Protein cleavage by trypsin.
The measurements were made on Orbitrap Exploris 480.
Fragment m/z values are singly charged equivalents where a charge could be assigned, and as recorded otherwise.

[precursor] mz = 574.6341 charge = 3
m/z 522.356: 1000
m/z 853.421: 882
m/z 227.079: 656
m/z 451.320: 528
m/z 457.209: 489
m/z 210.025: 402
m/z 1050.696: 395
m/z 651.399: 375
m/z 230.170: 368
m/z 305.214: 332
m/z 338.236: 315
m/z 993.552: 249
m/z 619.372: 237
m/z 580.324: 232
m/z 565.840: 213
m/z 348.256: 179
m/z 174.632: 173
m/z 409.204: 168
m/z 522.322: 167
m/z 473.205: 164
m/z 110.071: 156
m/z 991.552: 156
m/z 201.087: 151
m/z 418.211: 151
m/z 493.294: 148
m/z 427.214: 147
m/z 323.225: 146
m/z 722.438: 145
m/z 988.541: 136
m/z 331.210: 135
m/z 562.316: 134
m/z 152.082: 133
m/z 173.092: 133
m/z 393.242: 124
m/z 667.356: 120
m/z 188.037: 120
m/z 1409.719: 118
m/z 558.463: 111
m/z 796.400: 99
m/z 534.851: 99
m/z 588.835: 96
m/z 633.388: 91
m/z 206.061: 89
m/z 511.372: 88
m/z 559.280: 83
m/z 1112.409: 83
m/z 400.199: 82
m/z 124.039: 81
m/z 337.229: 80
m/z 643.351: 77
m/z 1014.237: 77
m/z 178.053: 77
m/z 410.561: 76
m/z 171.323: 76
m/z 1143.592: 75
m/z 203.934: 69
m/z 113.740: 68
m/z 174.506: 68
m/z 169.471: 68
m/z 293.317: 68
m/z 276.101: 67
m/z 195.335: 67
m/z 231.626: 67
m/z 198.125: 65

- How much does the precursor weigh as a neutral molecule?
  1720.880 Da, the result of (m/z minus 1.00728) times 3.

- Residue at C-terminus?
  K (lysine).

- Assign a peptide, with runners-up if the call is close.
  (+304.21)-STSSEGM(+15.99)AEAK(+304.21), almost certain

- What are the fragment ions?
  internal-GM(+15.99)A (276.101) | tag ion (305.214) | y1 (451.320) | b2 (493.294) | y2 (522.356) | b3-H2O (562.316) | b3 (580.324) | y3-H2O (633.388) | y3 (651.399) | b4 (667.356) | y4 (722.438) | b5 (796.400) | b6 (853.421)

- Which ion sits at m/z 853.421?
  The peak at m/z 853.421 is assigned to b6, which represents the first 6 residues (STSSEG), charge 1+.

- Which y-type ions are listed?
  y1, y2, y3 and y4.

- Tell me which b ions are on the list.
  b2, b3, b4, b5 and b6.